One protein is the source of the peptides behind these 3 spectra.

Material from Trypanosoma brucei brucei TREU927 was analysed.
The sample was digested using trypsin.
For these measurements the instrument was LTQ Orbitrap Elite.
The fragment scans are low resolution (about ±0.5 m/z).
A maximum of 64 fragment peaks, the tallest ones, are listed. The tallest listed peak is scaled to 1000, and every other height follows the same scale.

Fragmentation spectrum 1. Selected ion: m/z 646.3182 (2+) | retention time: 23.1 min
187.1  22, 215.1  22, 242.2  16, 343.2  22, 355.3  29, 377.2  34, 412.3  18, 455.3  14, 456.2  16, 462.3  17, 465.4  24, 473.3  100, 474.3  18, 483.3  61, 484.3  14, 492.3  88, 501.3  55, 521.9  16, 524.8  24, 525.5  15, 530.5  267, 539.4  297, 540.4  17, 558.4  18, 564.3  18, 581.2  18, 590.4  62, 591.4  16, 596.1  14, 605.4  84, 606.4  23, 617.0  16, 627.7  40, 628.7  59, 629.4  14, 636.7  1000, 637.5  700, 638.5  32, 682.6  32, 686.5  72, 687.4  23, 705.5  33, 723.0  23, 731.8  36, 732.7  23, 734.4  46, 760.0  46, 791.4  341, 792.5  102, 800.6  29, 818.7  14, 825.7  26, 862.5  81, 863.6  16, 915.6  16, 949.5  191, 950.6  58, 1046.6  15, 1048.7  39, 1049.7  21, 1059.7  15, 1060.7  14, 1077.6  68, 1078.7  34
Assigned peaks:
377.2 y3
492.3 y4
605.4 y5
734.4 y6
791.4 y7
862.5 y8
949.5 y9
1077.6 y10
539.4 y10^2
215.1 b2
343.2 b3
501.3 b5
800.6 b8
530.5 y10-H2O^2
483.3 b5-H2O
187.1 a2
473.3 a5
606.4 y5 isotope
792.5 y7 isotope
863.6 y8 isotope
950.6 y9 isotope
1078.7 y10 isotope
Proposed sequence: TLQSAGELDMAR
Conf.: 0.99

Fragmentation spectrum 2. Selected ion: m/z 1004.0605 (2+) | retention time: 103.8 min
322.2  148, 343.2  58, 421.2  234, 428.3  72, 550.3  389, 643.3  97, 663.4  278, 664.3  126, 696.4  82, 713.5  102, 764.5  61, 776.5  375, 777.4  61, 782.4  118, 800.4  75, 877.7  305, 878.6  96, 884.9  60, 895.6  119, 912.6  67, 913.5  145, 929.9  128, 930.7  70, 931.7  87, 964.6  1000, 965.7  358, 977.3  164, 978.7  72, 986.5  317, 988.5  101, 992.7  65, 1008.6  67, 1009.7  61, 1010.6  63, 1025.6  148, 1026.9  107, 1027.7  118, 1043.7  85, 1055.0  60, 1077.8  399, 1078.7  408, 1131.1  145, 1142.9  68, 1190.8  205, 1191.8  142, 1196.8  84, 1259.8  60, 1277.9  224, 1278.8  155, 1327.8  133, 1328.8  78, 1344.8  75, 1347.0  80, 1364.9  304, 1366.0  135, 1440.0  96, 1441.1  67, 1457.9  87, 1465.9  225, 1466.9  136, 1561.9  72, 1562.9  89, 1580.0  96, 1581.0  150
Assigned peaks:
322.2 y2
421.2 y3
550.3 y4
663.4 y5
776.5 y6
877.7 y7
964.6 y8
1077.8 y9
1190.8 y10
1277.9 y11
1364.9 y12
1465.9 y13
1580.0 y14
428.3 b4
643.3 b6
1043.7 b10
1344.8 b13
1457.9 b14
1259.8 y11-H2O
1561.9 y14-H2O
1562.9 y14-NH3
713.5 b7-NH3
800.4 b8-NH3
912.6 b9-H2O
913.5 b9-NH3
1025.6 b10-H2O
1327.8 b13-NH3
1440.0 b14-H2O
664.3 y5 isotope
777.4 y6 isotope
878.6 y7 isotope
965.7 y8 isotope
1191.8 y10 isotope
1278.8 y11 isotope
1328.8 b13-NH3 isotope
1366.0 y12 isotope
1441.1 b14-H2O isotope
1466.9 y13 isotope
Proposed sequence: LSNLNTSSLLSTILEVFR
Conf.: 0.99

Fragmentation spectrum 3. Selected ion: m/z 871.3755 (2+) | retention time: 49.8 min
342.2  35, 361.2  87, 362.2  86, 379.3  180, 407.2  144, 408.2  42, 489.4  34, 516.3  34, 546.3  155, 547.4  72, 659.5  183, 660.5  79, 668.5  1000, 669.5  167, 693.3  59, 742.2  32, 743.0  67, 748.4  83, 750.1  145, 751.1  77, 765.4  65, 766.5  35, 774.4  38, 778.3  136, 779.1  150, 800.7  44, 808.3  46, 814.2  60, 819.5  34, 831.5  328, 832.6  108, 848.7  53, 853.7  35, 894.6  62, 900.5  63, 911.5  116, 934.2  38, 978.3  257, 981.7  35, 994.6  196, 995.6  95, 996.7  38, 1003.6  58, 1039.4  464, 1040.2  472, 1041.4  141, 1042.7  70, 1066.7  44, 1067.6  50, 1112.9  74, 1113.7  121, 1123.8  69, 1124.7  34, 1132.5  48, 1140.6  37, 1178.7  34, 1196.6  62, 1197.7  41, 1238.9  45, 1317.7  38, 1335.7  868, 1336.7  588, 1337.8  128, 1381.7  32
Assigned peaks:
361.2 y2
489.4 y3
546.3 y4
659.5 y5
774.4 y6
831.5 y7
994.6 y8
1335.7 y11
668.5 y11^2
750.1 y12^2
778.3 y13^2
407.2 b4
748.4 b7
911.5 b8
1196.6 b11
1381.7 b13
1317.7 y11-H2O
379.3 a4
408.2 b4 isotope
547.4 y4 isotope
660.5 y5 isotope
832.6 y7 isotope
995.6 y8 isotope
1197.7 b11 isotope
1336.7 y11 isotope
Proposed sequence: DAGYPDEYGDLGQWR
Conf.: 0.99

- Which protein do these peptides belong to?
  Uncharacterized protein (Tb11.02.3180, Q385L8).

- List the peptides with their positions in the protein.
  TLQSAGELDMAR (183-194), LSNLNTSSLLSTILEVFR (449-466), DAGYPDEYGDLGQWR (695-709).

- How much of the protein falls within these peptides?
  6%, that is 45 of 812 residues.